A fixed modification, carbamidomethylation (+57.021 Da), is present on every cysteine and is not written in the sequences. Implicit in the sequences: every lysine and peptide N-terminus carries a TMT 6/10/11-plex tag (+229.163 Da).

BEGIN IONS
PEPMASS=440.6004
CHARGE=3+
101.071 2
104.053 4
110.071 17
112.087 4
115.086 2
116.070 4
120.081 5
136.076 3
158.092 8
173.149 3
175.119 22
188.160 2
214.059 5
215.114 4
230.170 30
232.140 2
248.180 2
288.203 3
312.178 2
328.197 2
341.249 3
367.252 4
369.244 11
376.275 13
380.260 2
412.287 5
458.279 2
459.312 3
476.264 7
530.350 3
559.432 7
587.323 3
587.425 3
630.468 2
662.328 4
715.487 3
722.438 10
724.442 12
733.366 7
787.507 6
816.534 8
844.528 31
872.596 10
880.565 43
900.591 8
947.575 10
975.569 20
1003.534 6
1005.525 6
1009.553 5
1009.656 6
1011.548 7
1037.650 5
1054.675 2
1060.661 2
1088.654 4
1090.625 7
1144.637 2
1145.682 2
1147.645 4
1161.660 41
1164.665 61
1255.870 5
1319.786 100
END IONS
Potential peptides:
  KAGEMLGR: 99%
PTMs: only the fixed ones | Elemental formula: C51[13C]8H104N14[15N]2O15S | Bond coverage: 7 of 7 | Source protein: N-acetyl-D-glucosamine kinase (NAGK, Q9UJ70) | Position in protein: 237-244 | Organism: Homo sapiens | Neutral mass: 1318.779 Da | Stretches of unproven order: none
Fragment matches: 175.119 = y1 | 232.140 = y2 | 476.264 = y4 | 662.328 = y6 | 733.366 = y7 | 587.425 = b1 | 715.487 = b3 | 844.528 = b4 | 975.569 = b5 | 1088.654 = b6 | 1145.682 = b7 | 158.092 = y1-NH3 | 215.114 = y2-NH3 | 328.197 = y3-NH3 | 559.432 = a1 | 630.468 = a2 | 816.534 = a4 | 947.575 = a5 | 1060.661 = a6 | 1319.786 = prec | 104.053 = immonium M | 112.087 = immonium R-NH3 | 230.170 = whole tag

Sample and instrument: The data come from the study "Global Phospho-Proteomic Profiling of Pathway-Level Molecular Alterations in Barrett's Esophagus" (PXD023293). Source species: Homo sapiens. Recorded for this sample: material: esophageal biopsy; multiplexed: Barrett's esophagus, paired adjacent normal and non-Barrett's control biopsies. The protein sample was treated with trypsin for digestion. Analysis was carried out on Q Exactive HF-X. Fragments with a clear isotope pattern were recalculated as singly charged ions.